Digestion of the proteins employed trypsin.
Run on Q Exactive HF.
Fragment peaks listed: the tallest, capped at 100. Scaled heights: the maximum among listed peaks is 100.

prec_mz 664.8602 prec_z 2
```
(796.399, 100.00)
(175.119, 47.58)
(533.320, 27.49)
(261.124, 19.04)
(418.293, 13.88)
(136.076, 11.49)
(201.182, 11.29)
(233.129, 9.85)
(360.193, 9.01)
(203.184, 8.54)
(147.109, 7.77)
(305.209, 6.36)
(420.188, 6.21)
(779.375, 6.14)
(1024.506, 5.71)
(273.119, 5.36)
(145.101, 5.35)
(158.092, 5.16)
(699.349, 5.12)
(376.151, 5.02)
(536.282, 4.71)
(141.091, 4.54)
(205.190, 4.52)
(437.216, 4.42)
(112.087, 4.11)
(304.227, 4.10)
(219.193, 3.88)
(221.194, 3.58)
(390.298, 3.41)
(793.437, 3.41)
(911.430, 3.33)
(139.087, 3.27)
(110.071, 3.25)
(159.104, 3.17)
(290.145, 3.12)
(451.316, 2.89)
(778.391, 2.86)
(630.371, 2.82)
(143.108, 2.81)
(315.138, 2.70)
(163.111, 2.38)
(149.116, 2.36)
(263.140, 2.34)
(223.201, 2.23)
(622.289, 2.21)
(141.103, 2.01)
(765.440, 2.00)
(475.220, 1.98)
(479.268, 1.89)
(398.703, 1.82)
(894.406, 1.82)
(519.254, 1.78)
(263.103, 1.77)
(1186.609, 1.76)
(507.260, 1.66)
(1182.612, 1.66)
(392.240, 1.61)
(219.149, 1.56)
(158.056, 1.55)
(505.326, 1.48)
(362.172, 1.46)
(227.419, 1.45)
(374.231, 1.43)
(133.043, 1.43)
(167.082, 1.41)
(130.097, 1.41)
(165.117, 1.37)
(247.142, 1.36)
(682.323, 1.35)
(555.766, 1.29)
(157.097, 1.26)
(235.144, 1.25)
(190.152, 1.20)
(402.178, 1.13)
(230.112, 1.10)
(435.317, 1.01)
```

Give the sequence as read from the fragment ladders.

Since the precursor at m/z 664.8602 has charge 2+, its neutral mass is 1327.706 Da.

y ladder, read from the C-terminal end, beginning with water plus a proton (19.018):
y1 175.119: +156.101 = R
y2 290.145: +115.026 = D
y3 437.216: +147.071 = F
y4 536.282: +99.066 = V
y5 699.349: +163.067 = Y
y6 796.399: +97.050 = P
y7 911.430: +115.031 = D
Interval from the last y ion to the full peptide (MH+): 417.28 = L/I with the terminal +304.21

b ions, from the N-terminus, starting at a proton (1.007):
b1 418.293: +417.286 = L/I with the terminal +304.21
b2 533.320: +115.027 = D
b3 630.371: +97.051 = P
b4 793.437: +163.066 = Y

The peptide matched here is (itraq8)-IDPYVFDR; its mass is calculated as 1327.708 Da. The masses do not tell L from I, so that choice is not read from the ladders.

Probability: 0.99
Fragment ions: 175.119: y1 | 290.145: y2 | 437.216: y3 | 536.282: y4 | 699.349: y5 | 796.399: y6 | 398.703: y6 2+ | 911.430: y7 | 418.293: b1 | 533.320: b2 | 630.371: b3 | 793.437: b4 | 158.092: y1-NH3 | 273.119: y2-NH3 | 420.188: y3-NH3 | 519.254: y4-NH3 | 682.323: y5-NH3 | 778.391: y6-H2O | 779.375: y6-NH3 | 894.406: y7-NH3 | 390.298: a1 | 505.326: a2 | 765.440: a4 | 219.149: int. VF-CO | 233.129: int. PY-CO | 235.144: int. YV-CO | 247.142: int. VF | 261.124: int. PY | 263.103: int. FD | 263.140: int. YV | 360.193: int. PYV | 362.172: int. VFD | 376.151: int. DPY | 475.220: int. DPYV | 507.260: int. PYVF | 622.289: int. PYVFD | 112.087: immonium R-NH3 | 136.076: immonium Y